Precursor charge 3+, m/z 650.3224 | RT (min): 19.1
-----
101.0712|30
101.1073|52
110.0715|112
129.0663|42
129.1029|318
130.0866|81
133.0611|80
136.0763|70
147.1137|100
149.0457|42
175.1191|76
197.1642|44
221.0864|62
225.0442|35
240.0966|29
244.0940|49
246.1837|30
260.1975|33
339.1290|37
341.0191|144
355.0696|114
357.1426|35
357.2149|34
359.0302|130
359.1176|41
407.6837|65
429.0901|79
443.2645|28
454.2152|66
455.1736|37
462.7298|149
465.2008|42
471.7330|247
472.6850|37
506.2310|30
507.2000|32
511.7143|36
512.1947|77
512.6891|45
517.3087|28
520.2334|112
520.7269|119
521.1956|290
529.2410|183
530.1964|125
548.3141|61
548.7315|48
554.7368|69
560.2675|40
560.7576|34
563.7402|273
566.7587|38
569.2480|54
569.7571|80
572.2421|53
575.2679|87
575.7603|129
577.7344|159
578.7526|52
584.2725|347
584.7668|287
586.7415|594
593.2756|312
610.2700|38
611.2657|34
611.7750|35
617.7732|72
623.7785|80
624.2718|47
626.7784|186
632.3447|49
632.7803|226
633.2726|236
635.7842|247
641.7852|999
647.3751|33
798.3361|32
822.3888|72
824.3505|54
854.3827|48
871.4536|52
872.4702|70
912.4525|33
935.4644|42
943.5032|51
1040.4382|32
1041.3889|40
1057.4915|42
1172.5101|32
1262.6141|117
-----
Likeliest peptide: KILDEDHYGM[Oxidation]VDVKDR
Reliability: highly likely
Lower-ranked matches: none close
Formula: C83H133N23O29S
Calculated monoisotopic mass: 1947.9360 Da
Error: +4.8 ppm
Explained intensity: 6%
Bond coverage: 5 of 15
Organism: Saccharomyces cerevisiae
Observed mass: 1947.945 Da
Order not fixed by the main ion series: K1-I2, L3-Y8, G9-V11, V13-D15
Peak labels:
mz,ion
110.07,immonium H
175.12,y1
822.39,y14-CH4SO²⁺
136.08,immonium Y
101.11,a1
632.34,y5
854.38,y14²⁺
935.46,y8
517.31,y4

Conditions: Species: Saccharomyces cerevisiae. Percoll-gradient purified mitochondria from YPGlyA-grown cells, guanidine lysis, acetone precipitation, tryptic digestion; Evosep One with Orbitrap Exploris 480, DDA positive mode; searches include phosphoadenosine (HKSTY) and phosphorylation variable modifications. Digestion enzyme: trypsin. Ions fragmented via HCD.